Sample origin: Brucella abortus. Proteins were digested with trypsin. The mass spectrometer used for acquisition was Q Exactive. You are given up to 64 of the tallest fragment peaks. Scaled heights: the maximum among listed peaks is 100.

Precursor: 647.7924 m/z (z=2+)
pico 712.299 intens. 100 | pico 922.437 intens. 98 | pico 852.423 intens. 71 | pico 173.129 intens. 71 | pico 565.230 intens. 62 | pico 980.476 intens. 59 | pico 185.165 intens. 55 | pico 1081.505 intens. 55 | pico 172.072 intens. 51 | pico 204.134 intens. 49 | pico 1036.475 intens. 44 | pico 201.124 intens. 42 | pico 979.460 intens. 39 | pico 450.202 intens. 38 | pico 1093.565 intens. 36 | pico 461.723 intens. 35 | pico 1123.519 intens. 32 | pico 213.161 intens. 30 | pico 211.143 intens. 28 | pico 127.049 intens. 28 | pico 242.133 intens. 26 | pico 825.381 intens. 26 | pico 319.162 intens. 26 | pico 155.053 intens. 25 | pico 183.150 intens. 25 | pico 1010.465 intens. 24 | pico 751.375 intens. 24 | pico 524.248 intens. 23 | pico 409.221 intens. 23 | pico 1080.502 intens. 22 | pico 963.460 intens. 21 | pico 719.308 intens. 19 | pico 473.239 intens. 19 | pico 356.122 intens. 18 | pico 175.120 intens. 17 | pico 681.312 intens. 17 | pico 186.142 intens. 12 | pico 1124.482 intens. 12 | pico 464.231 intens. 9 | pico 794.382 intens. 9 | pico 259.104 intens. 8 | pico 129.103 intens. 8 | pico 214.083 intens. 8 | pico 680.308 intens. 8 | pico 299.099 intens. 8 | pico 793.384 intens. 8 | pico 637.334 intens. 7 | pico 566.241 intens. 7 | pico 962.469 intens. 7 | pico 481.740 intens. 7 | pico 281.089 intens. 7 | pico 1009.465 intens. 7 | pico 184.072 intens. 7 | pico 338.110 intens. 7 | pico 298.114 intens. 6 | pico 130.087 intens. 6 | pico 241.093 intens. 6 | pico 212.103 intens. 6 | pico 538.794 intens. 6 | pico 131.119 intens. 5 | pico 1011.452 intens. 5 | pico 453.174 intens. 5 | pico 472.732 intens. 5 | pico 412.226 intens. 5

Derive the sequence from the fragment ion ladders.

Precursor record: m/z 647.7924 | charge 2+ | neutral mass 1293.570 Da.

y series read C-terminus first; origin at water plus a proton (19.018):
y2 204.134: +185.116 = a mass that would fit G + K
y3 319.162: +115.028 = D
y4 450.202: +131.040 = M
y5 565.230: +115.028 = D
y6 712.299: +147.069 = F
y7 825.381: +113.082 = L/I
y8 922.437: +97.056 = P
y9 979.460: +57.023 = G
y10 1036.475: +57.015 = G
y11 1123.519: +87.044 = S
Intact peptide (MH+) less the final y ion: 171.06 = a mass that would fit G + N

Beginning at a proton (1.007), read the b ions from the N-terminus:
b2 172.072: +171.065 = a mass that would fit G + N
b3 259.104: +87.032 = S

These steps get as far as {171.065}SGGPLFDMD{185.116}, leaving the gaps open. Mass does not tell L from I, so L stands for either.

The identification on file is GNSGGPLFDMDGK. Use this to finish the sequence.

171.065 = GN (calculated 171.064)
185.116 = GK (calculated 185.116)
Total: 1293.566 Da calculated, 1293.570 Da from the precursor.

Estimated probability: 99%
Matched peaks: 712.299 y6; 922.437 y8; 565.230 y5; 172.072 b2; 204.134 y2; 1036.475 y10; 979.460 y9; 450.202 y4; 461.723 y8(2+); 1123.519 y11; 211.143 int(PL); 825.381 y7; 319.162 y3; 183.150 int(PL-CO); 719.308 int(PLFDMD); 473.239 int(PLFD); 356.122 b5-NH3; 259.104 b3; 129.103 y1-H2O; 299.099 b4-NH3; 298.114 b4-H2O; 130.087 y1-NH3; 241.093 b3-H2O; 212.103 int(GGP); 453.174 b6-NH3
Further peaks fit a co-eluting peptide: LVASEITDMASR [z=2] - 175.120 y1; 213.161 b2; 464.231 y4; 680.308 y6; 793.384 y7; 1009.465 y9; 1080.502 y10